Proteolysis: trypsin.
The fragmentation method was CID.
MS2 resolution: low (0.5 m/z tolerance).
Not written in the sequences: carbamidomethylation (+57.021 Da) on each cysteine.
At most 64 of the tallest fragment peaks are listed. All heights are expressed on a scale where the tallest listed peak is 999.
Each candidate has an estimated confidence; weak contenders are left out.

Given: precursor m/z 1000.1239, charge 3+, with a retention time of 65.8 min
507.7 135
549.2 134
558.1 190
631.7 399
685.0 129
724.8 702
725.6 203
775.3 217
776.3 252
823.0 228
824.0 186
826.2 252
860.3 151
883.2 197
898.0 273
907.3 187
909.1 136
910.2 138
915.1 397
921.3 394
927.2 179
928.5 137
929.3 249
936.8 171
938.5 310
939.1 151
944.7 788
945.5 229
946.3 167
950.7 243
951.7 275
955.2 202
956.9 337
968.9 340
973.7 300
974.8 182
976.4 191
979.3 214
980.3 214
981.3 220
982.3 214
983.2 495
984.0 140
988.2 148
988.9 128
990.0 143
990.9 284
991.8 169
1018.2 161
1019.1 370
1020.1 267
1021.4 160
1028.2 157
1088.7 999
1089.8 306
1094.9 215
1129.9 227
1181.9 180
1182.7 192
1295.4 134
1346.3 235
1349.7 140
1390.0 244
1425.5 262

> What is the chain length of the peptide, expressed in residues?
It has 27 residues.

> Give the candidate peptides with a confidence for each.
HRPSSSFNTTFWTTNSGAPVWNNTSAM (0.99)

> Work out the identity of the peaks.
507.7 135 b9 2+
549.2 134 ?
558.1 190 ?
631.7 399 b11 2+
685.0 129 ?
724.8 702 b12 2+
725.6 203 ?
775.3 217 b13 2+
776.3 252 ?
823.0 228 ?
824.0 186 ?
826.2 252 b14 2+ or b22 3+
860.3 151 ?
883.2 197 b15 2+
898.0 273 b24 3+
907.3 187 ?
909.1 136 ?
910.2 138 ?
915.1 397 ?
921.3 394 ?
927.2 179 ?
928.5 137 ?
929.3 249 ?
936.8 171 ?
938.5 310 ?
939.1 151 ?
944.7 788 ?
945.5 229 ?
946.3 167 ?
950.7 243 b26 3+
951.7 275 ?
955.2 202 b17 2+
956.9 337 ?
968.9 340 ?
973.7 300 ?
974.8 182 ?
976.4 191 ?
979.3 214 ?
980.3 214 ?
981.3 220 ?
982.3 214 ?
983.2 495 ?
984.0 140 ?
988.2 148 ?
988.9 128 ?
990.0 143 ?
990.9 284 b18 2+
991.8 169 ?
1018.2 161 ?
1019.1 370 ?
1020.1 267 ?
1021.4 160 ?
1028.2 157 ?
1088.7 999 b20 2+
1089.8 306 ?
1094.9 215 ?
1129.9 227 ?
1181.9 180 b21 2+
1182.7 192 ?
1295.4 134 ?
1346.3 235 b24 2+
1349.7 140 ?
1390.0 244 b25 2+
1425.5 262 b26 2+

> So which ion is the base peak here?
m/z 1088.7: b20 2+, the first 20 residues (HRPSSSFNTTFWTTNSGAPV), charge 2+.

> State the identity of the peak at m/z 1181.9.
m/z 1181.9 represents b21 2+, namely the first 21 residues (HRPSSSFNTTFWTTNSGAPVW), charge 2+.

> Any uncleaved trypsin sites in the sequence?
No missed cleavages.